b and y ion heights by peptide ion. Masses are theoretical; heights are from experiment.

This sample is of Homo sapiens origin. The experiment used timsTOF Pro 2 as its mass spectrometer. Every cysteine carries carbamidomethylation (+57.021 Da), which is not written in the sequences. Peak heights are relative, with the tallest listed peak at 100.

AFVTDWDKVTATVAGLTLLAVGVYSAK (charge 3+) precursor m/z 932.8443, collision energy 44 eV
305.18	15	y3+
534.26	69	b5+
567.31	46	y5+
624.34	100	y6+
668.33	61	b12++
723.40	43	y7+
794.44	28	y8+
907.52	33	y9+
945.50	56	b18++
1020.61	62	y10+
1037.56	17	b20++
1039.10	29	y21++
1121.66	14	y11+
1163.57	39	b10+
1234.61	14	b11+
1291.76	29	y13+
1335.66	14	b12+

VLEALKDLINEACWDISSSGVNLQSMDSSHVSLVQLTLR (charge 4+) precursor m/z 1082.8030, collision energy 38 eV
413.24	77	b4+
526.32	22	b5+
619.85	29	b11++
630.39	11	y5+
655.37	48	b12++
670.39	58	y12++
727.90	34	y13++
729.46	11	y6+
735.39	67	b13++
882.53	39	b8+
885.94	50	b15++
900.97	23	y16++
942.48	100	b16++
957.51	40	y17++
986.00	53	b17++
995.61	61	b9+
1014.53	39	y18++
1029.51	40	b18++
1064.06	32	y19++
1092.58	30	y20++
1101.54	56	b20++
1109.66	23	b10+
1136.09	59	y21++
1151.08	33	b21++
1179.61	82	y22++
1223.12	49	y23++
1279.67	43	y24++
1337.18	81	y25++
1430.22	27	y26++
1469.77	64	b13+

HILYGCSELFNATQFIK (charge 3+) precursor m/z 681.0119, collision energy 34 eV
251.15	28	b2+
260.20	73	y2+
364.23	33	b3+
372.68	30	b6++
407.27	100	y3+
527.30	60	b4+
535.32	30	y4+
537.26	73	b9++
584.32	30	b5+
610.79	42	b10++
636.37	59	y5+
703.33	12	b12++
707.41	15	y6+
729.36	38	y12++
744.35	25	b6+
817.89	15	b14++
821.45	31	y7+
831.38	37	b7+
960.42	78	b8+
968.52	12	y8+
1081.60	12	y9+
1220.58	59	b10+

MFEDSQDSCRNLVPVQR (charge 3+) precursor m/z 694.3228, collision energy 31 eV
408.16	60	b3+
499.30	100	y4+
571.32	83	y9++
614.83	41	y10++
742.30	38	b12++
837.40	38	y14++
901.93	38	y15++
975.46	19	y16++

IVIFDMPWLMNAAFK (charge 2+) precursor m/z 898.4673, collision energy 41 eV
588.34	90	b5+
719.38	61	b6+
980.50	39	y8+
1077.56	100	y9+
1115.60	38	b9+
1323.62	38	y11+
1470.69	20	y12+
1583.77	16	y13+

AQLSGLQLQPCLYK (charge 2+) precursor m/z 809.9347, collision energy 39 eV
200.10	40	b2+
310.18	51	y2+
313.19	32	b3+
400.22	17	b4+
423.26	45	y3+
457.24	32	b5+
570.32	26	b6+
583.29	23	y4+
680.34	100	y5+
698.38	32	b7+
808.40	19	y6+
811.47	29	b8+
921.49	31	y7+
939.53	8	b9+
1049.54	54	y8+
1162.63	16	y9+
1219.65	18	y10+
1306.68	32	y11+
1309.69	18	b12+
1419.77	22	y12+

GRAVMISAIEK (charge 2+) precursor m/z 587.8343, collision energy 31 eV
276.16	27	y2+
389.24	94	y3+
460.28	61	y4+
515.28	40	b5+
547.31	100	y5+
628.36	43	b6+
660.39	60	y6+
715.39	85	b7+
786.43	52	b8+
791.43	13	y7+
899.51	88	b9+
1028.56	27	b10+

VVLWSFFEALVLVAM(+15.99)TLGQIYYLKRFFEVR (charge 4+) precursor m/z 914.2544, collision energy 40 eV
199.14	78	b2+
312.23	33	b3+
498.31	62	b4+
585.34	14	b5+
710.89	32	y10++
732.41	14	b6+
767.43	17	y11++
859.97	64	y13++
879.48	36	b7+
916.51	46	y14++
967.04	35	y15++
1008.52	18	b8+
1040.56	57	y16++
1076.07	76	y17++
1125.61	15	y18++
1182.15	71	y19++
1192.64	29	b10+
1231.69	99	y20++
1288.23	61	y21++
1291.71	89	b11+
1323.75	33	y22++
1461.80	100	y24++
1503.86	15	b13+
1578.85	74	y26++

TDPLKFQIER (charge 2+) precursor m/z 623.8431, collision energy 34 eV
314.13	51	b3+
417.25	57	y3+
545.30	100	y4+
692.37	79	y5+
820.47	89	y6+
933.55	22	y7+
1030.60	56	y8+

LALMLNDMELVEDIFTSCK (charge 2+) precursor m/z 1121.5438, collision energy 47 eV
298.21	93	b3+
307.14	87	y2+
394.18	100	y3+
429.25	90	b4+
495.22	77	y4+
542.34	100	b5+
642.29	16	y5+
755.38	30	y6+
771.41	81	b7+
870.40	23	y7+
902.45	19	b8+
999.45	16	y8+
1031.49	29	b9+
1098.51	34	y9+
1144.57	14	b10+
1211.60	16	y10+
1243.64	14	b11+
1340.64	17	y11+
1586.71	14	y13+

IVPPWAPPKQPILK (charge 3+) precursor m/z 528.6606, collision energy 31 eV
260.20	100	y2+
373.28	63	y3+
637.88	61	y11++
664.38	73	b6+
823.54	36	y7+
920.59	95	y8+
991.63	66	y9+

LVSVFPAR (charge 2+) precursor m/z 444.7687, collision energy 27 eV
343.21	34	y3+
490.28	34	y4+
589.35	36	y5+
676.38	100	y6+
714.42	8	b7+
775.45	21	y7+

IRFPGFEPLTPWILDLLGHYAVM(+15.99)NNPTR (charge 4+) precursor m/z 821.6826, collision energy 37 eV
270.19	10	b2+
373.22	42	y3+
417.26	56	b3+
424.23	67	b7++
472.75	45	b8++
487.26	40	y4+
529.30	32	b9++
541.26	26	y9++
571.34	34	b5+
579.82	33	b10++
601.31	54	y5+
609.79	36	y10++
638.30	41	y11++
694.84	26	y12++
718.40	100	b6+
748.34	23	y6+
751.38	58	y13++
808.90	64	y14++
834.47	24	b14++
847.45	98	b7+
865.44	40	y15++
918.45	27	y8+
921.98	74	y16++
944.50	25	b8+
1015.02	30	y17++
1057.58	36	b9+
1063.55	61	y18++
1081.51	23	y9+
1114.07	22	y19++
1158.63	24	b10+
1218.57	10	y10+
1219.14	56	y21++
1275.59	14	y11+
1616.78	27	y14+

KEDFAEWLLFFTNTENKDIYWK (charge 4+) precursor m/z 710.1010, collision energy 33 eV
333.19	33	y2+
373.17	37	b3+
453.70	61	b7++
496.26	33	y3+
510.25	68	b8++
520.24	56	b4+
591.28	31	b5+
598.80	100	y9++
609.34	77	y4+
640.32	29	b10++
706.35	15	y11++
720.32	37	b6+
724.37	83	y5+
779.88	15	y12++
853.41	59	y13++
906.40	37	b7+
909.96	84	y14++
966.50	53	y7+
1019.48	91	b8+
1095.55	32	y8+
1132.57	49	b9+
1411.69	32	y11+